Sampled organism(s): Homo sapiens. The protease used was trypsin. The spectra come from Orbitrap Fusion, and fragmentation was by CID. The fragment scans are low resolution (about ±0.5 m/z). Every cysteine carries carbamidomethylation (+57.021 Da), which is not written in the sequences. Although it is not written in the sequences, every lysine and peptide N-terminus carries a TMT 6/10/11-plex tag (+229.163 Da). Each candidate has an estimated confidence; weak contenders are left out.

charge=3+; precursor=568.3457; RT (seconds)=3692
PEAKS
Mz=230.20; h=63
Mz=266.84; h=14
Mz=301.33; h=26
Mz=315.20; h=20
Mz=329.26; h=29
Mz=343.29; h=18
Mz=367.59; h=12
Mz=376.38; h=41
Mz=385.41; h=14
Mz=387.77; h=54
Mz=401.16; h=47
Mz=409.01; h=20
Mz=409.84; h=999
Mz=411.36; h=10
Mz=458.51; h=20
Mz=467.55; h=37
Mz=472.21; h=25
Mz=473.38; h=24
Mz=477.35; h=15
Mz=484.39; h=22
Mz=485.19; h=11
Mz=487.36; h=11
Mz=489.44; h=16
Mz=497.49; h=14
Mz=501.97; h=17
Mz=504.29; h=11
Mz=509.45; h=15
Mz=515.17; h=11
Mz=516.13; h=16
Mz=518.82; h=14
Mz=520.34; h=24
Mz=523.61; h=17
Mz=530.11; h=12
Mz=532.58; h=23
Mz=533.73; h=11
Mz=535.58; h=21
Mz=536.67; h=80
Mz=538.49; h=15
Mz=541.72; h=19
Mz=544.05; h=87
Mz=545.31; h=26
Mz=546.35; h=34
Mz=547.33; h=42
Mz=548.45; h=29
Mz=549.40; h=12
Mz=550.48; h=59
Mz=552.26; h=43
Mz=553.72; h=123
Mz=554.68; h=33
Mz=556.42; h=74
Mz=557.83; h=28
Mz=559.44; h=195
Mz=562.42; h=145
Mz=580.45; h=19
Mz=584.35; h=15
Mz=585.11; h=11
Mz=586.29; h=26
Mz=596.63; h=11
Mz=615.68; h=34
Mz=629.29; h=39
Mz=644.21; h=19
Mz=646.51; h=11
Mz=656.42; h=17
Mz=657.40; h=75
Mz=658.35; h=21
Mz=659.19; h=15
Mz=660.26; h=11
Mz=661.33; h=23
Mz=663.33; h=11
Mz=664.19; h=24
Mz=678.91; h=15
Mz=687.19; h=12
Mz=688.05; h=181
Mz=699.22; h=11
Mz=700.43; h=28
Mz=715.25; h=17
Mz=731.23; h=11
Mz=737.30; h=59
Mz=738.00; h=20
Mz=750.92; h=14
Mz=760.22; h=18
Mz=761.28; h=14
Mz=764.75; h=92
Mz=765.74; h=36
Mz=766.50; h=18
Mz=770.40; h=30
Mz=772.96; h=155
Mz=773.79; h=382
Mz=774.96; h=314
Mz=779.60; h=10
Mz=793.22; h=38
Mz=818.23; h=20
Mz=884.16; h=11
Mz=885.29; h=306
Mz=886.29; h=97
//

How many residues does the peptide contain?
Length: 12 residues.

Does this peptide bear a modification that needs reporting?
None.

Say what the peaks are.
818.23: y5, 409.84: y5^2, 615.68: y9^2, 688.05: y11^2, 544.05: b4, 770.40: b6, 885.29: b7, 764.75: b11^2, 562.42: prec-H2O^3, 886.29: b7 M+1

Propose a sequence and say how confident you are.
VGSALLDTANKR
How sure: 99%
Not ruled out: none close

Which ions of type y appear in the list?
y5, y9 and y11.